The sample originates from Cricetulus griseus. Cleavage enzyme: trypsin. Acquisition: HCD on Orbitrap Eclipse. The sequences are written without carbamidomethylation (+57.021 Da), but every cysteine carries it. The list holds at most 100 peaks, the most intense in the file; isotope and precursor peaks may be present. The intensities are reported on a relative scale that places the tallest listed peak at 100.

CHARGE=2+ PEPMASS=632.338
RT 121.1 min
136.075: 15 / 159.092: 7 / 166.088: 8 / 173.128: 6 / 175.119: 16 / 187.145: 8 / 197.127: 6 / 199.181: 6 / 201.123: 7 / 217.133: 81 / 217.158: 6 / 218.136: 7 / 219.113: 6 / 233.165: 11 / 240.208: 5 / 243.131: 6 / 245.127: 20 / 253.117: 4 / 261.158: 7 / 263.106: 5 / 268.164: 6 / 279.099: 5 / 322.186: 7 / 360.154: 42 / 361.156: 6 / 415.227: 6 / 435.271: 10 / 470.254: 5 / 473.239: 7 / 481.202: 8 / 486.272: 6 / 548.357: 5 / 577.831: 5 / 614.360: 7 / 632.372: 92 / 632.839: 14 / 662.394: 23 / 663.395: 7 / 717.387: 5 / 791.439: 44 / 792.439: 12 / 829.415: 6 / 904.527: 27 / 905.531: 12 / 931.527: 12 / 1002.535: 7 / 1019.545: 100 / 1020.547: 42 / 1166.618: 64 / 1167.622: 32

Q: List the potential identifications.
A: PFDLENIIFR, 0.99

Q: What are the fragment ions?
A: 175.119 -> y1, 217.133 -> a2, 218.136 -> a2 isotope, 233.165 -> internal-IF-CO, 245.127 -> b2, 261.158 -> internal-IF, 322.186 -> y2, 360.154 -> b3, 361.156 -> b3 isotope, 435.271 -> y3, 473.239 -> b4, 548.357 -> y4, 662.394 -> y5, 663.395 -> y5 isotope, 791.439 -> y6, 792.439 -> y6 isotope, 829.415 -> b7, 904.527 -> y7, 905.531 -> y7 isotope, 1002.535 -> y8-NH3, 1019.545 -> y8, 1020.547 -> y8 isotope, 1166.618 -> y9, 1167.622 -> y9 isotope